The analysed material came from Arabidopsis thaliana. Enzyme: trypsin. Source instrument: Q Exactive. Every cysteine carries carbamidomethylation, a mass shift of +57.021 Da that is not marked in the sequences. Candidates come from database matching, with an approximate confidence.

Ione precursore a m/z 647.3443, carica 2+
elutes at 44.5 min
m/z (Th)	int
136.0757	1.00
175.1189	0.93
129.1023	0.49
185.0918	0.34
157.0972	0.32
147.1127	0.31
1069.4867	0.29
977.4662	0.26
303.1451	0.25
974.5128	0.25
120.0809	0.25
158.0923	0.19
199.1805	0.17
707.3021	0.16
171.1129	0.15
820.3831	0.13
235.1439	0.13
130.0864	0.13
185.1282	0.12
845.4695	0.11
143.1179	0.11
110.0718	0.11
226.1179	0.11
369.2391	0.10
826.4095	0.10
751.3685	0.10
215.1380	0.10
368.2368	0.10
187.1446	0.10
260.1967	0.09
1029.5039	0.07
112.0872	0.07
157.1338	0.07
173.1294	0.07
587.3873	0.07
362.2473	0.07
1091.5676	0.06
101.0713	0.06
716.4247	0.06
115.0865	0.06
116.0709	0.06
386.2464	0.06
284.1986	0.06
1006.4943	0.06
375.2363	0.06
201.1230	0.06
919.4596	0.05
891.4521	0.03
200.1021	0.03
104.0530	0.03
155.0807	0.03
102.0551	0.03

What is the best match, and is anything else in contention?
YREEELVSLR
Match confidence: 99%

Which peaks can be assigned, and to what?
- 175.1189: y1
- 375.2363: y3
- 587.3873: y5
- 716.4247: y6
- 845.4695: y7
- 974.5128: y8
- 707.3021: b5
- 820.3831: b6
- 919.4596: b7
- 1006.4943: b8
- 158.0923: y1-NH3
- 303.1451: b2-NH3
- 891.4521: a7
- 173.1294: internal SL-CO
- 201.1230: internal SL
- 102.0551: imm E
- 112.0872: imm R-NH3
- 136.0757: imm Y

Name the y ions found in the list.
y1, y3, y5, y6, y7 and y8.

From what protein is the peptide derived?
Linoleate 9S-lipoxygenase 1 (LOX1, Q06327), residues 177 to 186 (shared; other genes: 2).

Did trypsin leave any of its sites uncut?
Yes, 1: after R2.

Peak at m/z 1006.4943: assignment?
The ion b8 gives the peak at m/z 1006.4943; it corresponds to the first 8 residues (YREEELVS), charge 1+.